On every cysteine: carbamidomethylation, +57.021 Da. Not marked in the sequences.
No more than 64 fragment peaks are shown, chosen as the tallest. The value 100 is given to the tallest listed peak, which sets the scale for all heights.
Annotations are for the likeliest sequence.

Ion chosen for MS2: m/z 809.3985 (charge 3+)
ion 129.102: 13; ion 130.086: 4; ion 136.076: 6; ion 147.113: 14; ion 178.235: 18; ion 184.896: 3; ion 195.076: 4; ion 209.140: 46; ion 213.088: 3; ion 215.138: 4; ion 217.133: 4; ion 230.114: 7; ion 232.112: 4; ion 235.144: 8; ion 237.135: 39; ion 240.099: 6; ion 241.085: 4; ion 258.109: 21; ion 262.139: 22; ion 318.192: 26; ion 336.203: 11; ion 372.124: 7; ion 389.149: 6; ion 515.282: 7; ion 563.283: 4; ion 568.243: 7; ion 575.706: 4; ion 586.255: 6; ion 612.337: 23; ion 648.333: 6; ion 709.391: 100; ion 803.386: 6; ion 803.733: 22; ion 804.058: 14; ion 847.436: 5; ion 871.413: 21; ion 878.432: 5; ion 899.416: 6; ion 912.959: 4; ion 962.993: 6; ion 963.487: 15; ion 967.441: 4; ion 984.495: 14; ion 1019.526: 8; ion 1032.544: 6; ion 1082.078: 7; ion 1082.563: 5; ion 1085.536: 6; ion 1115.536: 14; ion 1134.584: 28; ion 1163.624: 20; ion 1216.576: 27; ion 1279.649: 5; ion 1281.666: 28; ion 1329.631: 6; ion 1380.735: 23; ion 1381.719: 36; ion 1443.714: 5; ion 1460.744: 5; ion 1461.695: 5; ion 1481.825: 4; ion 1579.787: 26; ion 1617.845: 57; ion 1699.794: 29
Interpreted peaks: 147.11 -> y1 +K; 262.14 -> y2 +D; 515.28 -> y5 +PGV; 612.34 -> y6 +P; 709.39 -> y7 +P; 1579.79 -> y14; 962.99 -> y17^2+ +TML; 1019.53 -> y18^2+ +L; 258.11 -> b2 +QE; 389.15 -> b3 +M; 129.10 -> y1-H2O; 130.09 -> y1-NH3; 963.49 -> y9-NH3; 240.10 -> b2-H2O; 241.09 -> b2-NH3; 372.12 -> b3-NH3; 586.26 -> b5-NH3; 967.44 -> b8-NH3; 1699.79 -> b14-H2O; 899.42 -> b15-NH3^2+; 230.11 -> a2; 803.73 -> prec-NH3^3+; 563.28 -> PPPGVD internal; 136.08 -> immonium Y
Possible peptides:
1) QEMLTMLHYDALRDPPPGVDK (0.99)
Molecular formula: C106H168N28O33S2 | Calculated monoisotopic mass: 2425.1770 Da | Explained intensity: 40% | Cleavages seen: 9 of 20 | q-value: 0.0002 | From protein: Cell division cycle 5-like protein (LOC113500681, A0A7E5WA39) | Organism: Trichoplusia ni | Residues the ladder does not order: Q1-E2, T5-L7, H8-D14, P17-V19

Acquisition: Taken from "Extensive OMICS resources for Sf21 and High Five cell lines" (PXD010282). Species in the dataset: Spodoptera frugiperda and Trichoplusia ni. Digestion: trypsin. Multiply charged fragments may be listed at their singly charged m/z, since the data were charge-deconvoluted.